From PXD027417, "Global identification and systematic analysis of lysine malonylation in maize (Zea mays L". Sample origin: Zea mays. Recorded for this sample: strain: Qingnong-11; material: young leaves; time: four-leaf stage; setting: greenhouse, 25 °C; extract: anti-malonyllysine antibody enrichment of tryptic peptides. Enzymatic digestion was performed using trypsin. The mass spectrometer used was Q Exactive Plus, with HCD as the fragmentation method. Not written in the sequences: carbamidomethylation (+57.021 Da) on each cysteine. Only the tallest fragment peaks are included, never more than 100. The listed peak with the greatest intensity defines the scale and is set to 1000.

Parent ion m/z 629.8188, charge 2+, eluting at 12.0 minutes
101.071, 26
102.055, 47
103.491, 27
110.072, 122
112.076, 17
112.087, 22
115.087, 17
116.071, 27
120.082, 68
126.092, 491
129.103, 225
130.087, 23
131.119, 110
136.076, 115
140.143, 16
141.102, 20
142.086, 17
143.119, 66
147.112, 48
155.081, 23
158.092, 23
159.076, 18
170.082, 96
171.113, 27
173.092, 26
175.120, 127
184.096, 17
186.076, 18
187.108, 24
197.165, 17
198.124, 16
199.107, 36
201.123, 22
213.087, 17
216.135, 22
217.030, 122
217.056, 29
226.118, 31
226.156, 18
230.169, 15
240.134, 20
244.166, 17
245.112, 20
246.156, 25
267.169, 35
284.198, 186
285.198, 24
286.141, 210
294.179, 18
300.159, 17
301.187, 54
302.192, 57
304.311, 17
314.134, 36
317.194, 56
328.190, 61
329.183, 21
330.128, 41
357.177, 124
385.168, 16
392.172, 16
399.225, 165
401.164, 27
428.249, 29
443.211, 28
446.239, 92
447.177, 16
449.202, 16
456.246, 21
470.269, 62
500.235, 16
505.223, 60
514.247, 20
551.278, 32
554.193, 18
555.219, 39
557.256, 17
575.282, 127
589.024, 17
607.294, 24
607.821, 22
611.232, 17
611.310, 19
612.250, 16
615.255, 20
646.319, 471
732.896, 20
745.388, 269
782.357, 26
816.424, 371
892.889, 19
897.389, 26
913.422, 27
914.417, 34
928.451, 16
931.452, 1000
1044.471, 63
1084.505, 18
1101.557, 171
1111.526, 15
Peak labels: 175.120 -> y1 +R | 246.156 -> y2 +A | 317.194 -> y3 +A | 446.239 -> y4 +E | 575.282 -> y5 +E | 646.319 -> y6 +A | 745.388 -> y7 +V | 816.424 -> y8 +A | 931.452 -> y9 +D | 328.190 -> b2 +IK[Malonyl] | 443.211 -> b3 +D | 514.247 -> b4 +A | 158.092 -> y1-NH3 | 914.417 -> y9-NH3 | 143.119 -> int AV-CO | 171.113 -> int AV | 286.141 -> int DAV | 300.159 -> int VAE | 330.128 -> int K[Malonyl]D | 357.177 -> int DAVA | 401.164 -> int K[Malonyl]DA | 500.235 -> int K[Malonyl]DAV | 102.055 -> immonium E | 112.087 -> immonium R-NH3
Putative IDs:
#1 IK[Malonyl]DAVAEEAAR	99%
PTMs: malonylation on K2
Chemical formula: C52H87N15O21
Theoretical neutral mass: 1257.6201 Da
Mass error: +2.3 ppm
Residues whose order the peaks leave open: I1-K2